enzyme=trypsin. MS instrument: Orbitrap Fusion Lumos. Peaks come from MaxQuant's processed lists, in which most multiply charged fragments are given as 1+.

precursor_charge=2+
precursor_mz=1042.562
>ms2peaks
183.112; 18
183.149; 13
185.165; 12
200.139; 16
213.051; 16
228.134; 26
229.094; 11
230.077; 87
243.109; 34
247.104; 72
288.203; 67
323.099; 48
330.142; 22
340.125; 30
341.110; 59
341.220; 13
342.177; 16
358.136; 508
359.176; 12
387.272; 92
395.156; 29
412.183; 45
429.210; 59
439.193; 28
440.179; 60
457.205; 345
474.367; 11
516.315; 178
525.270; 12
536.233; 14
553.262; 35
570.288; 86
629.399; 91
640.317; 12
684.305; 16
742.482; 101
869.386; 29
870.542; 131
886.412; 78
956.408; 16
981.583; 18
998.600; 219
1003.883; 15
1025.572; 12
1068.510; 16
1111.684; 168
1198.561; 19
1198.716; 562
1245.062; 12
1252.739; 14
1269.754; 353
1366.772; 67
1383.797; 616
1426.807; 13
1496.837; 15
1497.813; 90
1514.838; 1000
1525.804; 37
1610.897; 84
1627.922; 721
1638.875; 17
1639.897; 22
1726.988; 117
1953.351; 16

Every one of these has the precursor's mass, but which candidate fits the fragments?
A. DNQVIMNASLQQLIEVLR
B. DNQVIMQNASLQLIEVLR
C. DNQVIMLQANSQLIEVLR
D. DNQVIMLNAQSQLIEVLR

It is A, DNQVIMNASLQQLIEVLR. Series b and y, matched ions: 19 for A, 14 for B, 14 for C and 14 for D.

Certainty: confident
Peak identities: y2 at 288.203 | y3 at 387.272 | y4 at 516.315 | y5 at 629.399 | y6 at 742.482 | y7 at 870.542 | y8 at 998.600 | y9 at 1111.684 | y10 at 1198.716 | y11 at 1269.754 | y12 at 1383.797 | y13 at 1514.838 | y14 at 1627.922 | y15 at 1726.988 | b2 at 230.077 | b3 at 358.136 | b4 at 457.205 | b5 at 570.288 | b8 at 886.412 | y8-NH3 at 981.583 | y12-NH3 at 1366.772 | y13-H2O at 1496.837 | y13-NH3 at 1497.813 | y14-NH3 at 1610.897 | b2-NH3 at 213.051 | b3-H2O at 340.125 | b3-NH3 at 341.110 | b4-H2O at 439.193 | b4-NH3 at 440.179 | b5-NH3 at 553.262 | b6-NH3 at 684.305 | b8-NH3 at 869.386 | b9-NH3 at 956.408 | b10-H2O at 1068.510 | a3 at 330.142 | a4 at 429.210 | internal QV-CO at 200.139 | internal QV at 228.134 | internal NQ at 243.109 | internal QVI at 341.220 | internal NQV at 342.177 | internal IMN at 359.176